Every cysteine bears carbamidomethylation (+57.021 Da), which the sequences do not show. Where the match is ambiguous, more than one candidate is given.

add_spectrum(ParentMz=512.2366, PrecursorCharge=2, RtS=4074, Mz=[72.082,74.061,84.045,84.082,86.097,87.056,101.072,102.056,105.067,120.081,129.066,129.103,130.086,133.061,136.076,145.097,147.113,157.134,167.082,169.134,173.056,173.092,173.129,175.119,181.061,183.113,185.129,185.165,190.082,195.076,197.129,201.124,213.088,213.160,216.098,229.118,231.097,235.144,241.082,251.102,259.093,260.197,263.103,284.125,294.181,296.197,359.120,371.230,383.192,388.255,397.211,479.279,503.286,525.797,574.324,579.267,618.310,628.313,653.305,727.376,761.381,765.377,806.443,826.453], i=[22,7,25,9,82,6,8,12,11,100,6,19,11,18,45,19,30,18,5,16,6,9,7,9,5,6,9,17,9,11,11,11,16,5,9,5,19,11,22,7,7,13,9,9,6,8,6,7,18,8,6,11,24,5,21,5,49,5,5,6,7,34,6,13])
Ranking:
1. EEFDDQLK (prob. 99%)
Chemical formula: C44H66N10O18
Error: +2.9 ppm
Backbone bonds with an ion: 6 of 7
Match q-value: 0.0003
Protein: Heat shock protein SSA2 (SSA2, P10592)
Organism: Saccharomyces cerevisiae
Observed mass: 1022.459 Da
Order not fixed by the main ion series: none
Matched peaks: 84.045 (E-H2O immonium); 84.082 (K-NH3 immonium); 86.097 (L/I immonium); 101.072 (Q immonium); 102.056 (a1); 120.081 (F immonium); 129.103 (y1-H2O); 130.086 (y1-NH3); 147.113 (y1); 231.097 (a2); 241.082 (b2-H2O); 259.093 (b2); 260.197 (y2); 263.103 (internal FD); 359.120 (internal DDQ); 371.230 (y3-NH3); 383.192 (y6++); 388.255 (y3); 503.286 (y4); 618.310 (y5); 765.377 (y6)

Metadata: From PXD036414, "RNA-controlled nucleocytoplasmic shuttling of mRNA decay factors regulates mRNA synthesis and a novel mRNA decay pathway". This one is from Saccharomyces cerevisiae. The sample: treatment: anti-FLAG pull-down (bait Xrn1-FLAG); extract: SDS-PAGE in-gel tryptic digest. The proteins had been digested by trypsin. These are HCD spectra acquired on Q Exactive.